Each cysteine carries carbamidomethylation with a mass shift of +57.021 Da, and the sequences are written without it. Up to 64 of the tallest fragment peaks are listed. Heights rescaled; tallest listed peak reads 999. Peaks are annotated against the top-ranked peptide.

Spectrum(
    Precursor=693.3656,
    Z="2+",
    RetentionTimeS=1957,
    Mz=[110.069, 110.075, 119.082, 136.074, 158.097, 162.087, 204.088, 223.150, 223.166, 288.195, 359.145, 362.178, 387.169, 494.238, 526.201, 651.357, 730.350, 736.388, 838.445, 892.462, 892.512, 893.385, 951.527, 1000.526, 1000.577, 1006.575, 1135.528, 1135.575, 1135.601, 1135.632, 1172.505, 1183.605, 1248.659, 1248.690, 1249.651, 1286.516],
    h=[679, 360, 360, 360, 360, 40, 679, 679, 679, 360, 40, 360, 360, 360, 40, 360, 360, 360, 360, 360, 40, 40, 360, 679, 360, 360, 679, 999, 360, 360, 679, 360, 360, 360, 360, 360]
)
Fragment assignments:
| m/z | ion |
|---|---|
| 1135.575 | y9 |
| 110.069 | immonium H |
| 223.150 | a2 |
| 136.074 | immonium Y |
| 158.097 | y1-NH3 |
| 288.195 | y2 |
| 362.178 | b3-H2O |
| 494.238 | b4 |
| 651.357 | y5 |
| 1248.659 | y10 |
| 1249.651 | y10 isotope |
| 892.512 | y7 |
Candidate sequences:
* HLENQIYAEIR (confident)
Mods: none
Elemental formula: C61H96N18O19
Bonds covered: 5 of 10
Precursor neutral mass: 1384.717 Da

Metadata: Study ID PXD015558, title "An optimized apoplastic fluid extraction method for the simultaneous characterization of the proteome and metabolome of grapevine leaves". Source organism: Vitis vinifera. Recorded for this sample: material: leaf apoplastic fluid; extract: apoplastic proteins, methanol/ammonium acetate precipitated, in-gel trypsin digest. Peptides were produced with trypsin as the protease. The data come from TripleTOF 6600.